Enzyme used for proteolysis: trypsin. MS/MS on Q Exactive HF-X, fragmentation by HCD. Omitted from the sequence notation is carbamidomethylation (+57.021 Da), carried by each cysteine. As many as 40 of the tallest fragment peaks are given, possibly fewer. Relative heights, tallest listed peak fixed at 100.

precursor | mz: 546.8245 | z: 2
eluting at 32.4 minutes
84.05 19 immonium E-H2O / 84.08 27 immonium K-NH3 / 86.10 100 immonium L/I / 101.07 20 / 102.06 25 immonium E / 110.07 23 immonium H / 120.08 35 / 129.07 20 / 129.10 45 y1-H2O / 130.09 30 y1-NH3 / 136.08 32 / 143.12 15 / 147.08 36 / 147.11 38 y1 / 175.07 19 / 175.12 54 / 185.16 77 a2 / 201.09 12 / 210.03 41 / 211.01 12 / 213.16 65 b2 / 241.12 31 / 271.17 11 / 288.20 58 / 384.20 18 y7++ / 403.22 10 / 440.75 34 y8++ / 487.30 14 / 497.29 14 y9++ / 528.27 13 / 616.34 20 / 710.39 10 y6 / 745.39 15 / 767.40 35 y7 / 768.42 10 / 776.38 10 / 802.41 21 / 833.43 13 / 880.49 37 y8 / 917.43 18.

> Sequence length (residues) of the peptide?
Residues: 10.

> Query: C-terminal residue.
Lysine (K)

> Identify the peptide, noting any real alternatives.
1. VLLGPHISEK, high, 85%
2. another sequence or form, very low, 15%

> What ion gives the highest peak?
The peak at m/z 86.10 is immonium L/I: the immonium ion of leucine or isoleucine.

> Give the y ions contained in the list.
y1, y6, y7, y8 and y9.

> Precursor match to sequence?
The expected m/z is 546.8242, making the error +0.5 ppm.

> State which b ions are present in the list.
b2.